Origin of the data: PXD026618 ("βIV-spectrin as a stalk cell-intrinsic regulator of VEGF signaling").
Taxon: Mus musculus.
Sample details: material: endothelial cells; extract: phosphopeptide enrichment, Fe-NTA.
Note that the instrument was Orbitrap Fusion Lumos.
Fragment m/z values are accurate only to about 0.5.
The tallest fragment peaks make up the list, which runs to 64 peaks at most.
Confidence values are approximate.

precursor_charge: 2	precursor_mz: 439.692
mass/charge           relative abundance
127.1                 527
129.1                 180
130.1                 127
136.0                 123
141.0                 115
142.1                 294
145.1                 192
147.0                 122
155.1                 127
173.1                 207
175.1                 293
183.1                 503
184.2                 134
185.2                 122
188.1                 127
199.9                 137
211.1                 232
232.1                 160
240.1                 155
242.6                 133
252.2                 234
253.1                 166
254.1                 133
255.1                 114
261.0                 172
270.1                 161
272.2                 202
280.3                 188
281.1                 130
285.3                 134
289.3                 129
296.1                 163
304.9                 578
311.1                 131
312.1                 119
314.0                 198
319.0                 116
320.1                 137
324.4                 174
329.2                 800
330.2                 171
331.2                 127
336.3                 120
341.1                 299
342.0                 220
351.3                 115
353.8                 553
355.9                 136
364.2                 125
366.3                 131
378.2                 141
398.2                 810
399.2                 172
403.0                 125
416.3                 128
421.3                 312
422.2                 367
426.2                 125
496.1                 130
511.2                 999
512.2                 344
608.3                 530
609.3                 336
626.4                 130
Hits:
#1 GDPLS[+79.9663]PGR | 0.99
PTMs: phosphorylation on S5
Formula: C33H56N11O15P
Explained intensity: 39%
Cleavages seen: 6 of 7
Residues the ladder does not order: G1-D2
What each peak is: 511.2 -> y5-98, 398.2 -> y4-98, 329.2 -> y3, 353.8 -> y6^2, 608.3 -> y6-98, 512.2 -> y5-98 M+1, 609.3 -> y5, 175.1 -> y1, 173.1 -> b2, 145.1 -> a2, 399.2 -> y4-98 M+1, 270.1 -> b3, 232.1 -> y2, 496.1 -> y4, 155.1 -> b2-18